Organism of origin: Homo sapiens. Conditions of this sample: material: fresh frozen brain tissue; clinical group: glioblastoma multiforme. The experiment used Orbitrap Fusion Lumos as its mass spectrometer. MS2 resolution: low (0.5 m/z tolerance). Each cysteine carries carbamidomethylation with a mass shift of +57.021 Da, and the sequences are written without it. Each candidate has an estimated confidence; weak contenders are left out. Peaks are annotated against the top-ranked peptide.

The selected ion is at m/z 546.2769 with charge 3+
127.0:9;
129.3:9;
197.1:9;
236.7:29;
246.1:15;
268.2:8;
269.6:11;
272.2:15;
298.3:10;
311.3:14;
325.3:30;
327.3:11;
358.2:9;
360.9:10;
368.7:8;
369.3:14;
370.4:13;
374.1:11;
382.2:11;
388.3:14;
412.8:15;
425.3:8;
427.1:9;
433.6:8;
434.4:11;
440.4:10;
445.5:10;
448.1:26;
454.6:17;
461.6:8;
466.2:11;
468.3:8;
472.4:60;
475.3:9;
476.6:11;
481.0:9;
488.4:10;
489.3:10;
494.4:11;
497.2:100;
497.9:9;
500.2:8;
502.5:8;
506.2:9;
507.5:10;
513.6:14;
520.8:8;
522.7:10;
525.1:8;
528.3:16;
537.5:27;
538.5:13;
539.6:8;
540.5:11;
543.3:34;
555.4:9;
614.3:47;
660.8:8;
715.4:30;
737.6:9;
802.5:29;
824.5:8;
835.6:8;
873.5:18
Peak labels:
246.1: y2 +AR
472.4: y4 +PE
543.3: y5 +A
614.3: y6 +A
715.4: y7 +T
802.5: y8 +S
873.5: y9 +A
268.2: b2-NH3
425.3: b4-H3PO4
369.3: b7-H3PO4++
824.5: b8-H3PO4
412.8: b8-H3PO4++
358.2: y7++ or y3-NH3
540.5: precursor-H2O+++
Proposed sequence: KRAS[Phospho]LQASTAAPEAR
Confidence in the match: 0.99
Modifications: phosphorylation on S4
Precursor mass error: -0.3 ppm
Source protein: AMP deaminase 2 (AMPD2, Q01433)